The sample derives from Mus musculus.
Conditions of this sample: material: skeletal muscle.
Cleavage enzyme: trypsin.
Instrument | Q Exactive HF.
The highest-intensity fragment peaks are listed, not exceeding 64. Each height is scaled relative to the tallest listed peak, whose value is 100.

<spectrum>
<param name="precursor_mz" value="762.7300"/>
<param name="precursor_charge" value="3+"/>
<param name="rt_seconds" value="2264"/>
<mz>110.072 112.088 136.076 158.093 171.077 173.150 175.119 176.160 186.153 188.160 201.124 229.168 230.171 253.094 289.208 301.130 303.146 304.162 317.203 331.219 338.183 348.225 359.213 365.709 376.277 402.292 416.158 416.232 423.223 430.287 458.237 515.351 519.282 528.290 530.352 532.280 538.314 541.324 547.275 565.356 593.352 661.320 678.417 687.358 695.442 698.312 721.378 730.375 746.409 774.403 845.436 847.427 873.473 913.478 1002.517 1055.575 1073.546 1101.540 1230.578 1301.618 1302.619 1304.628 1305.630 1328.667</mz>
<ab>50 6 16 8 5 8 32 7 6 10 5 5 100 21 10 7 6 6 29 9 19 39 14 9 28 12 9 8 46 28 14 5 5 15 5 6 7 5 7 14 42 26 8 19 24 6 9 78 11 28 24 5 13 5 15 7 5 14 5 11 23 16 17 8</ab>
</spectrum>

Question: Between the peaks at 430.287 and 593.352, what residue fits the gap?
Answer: The spacing comes out at 163.065. That corresponds to tyrosine (Y), residue mass 163.063.

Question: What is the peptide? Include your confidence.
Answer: (tmt)-SLYHDITGDTSGDYRK(tmt)
Assignment confidence: very high, 99%

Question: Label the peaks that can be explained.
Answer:
y1: 376.277
y3: 695.442
y3(2+): 348.225
y7: 1055.575
y7(2+): 528.290
y10: 1328.667
y11(2+): 721.378
y13(2+): 847.427
b1: 317.203
b2: 430.287
b3: 593.352
b4(2+): 365.709
b5: 845.436
b5(2+): 423.223
y2-NH3: 515.351
y3-NH3: 678.417
y7-H2O(2+): 519.282
a1: 289.208
a2: 402.292
a3: 565.356
internal-HD: 253.094
internal-YH: 301.130
internal-YHD: 416.158
immonium H: 110.072
immonium R-NH3: 112.088
immonium Y: 136.076
whole tag: 230.171

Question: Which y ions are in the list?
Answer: y1, y3, y7, y10, y11 and y13.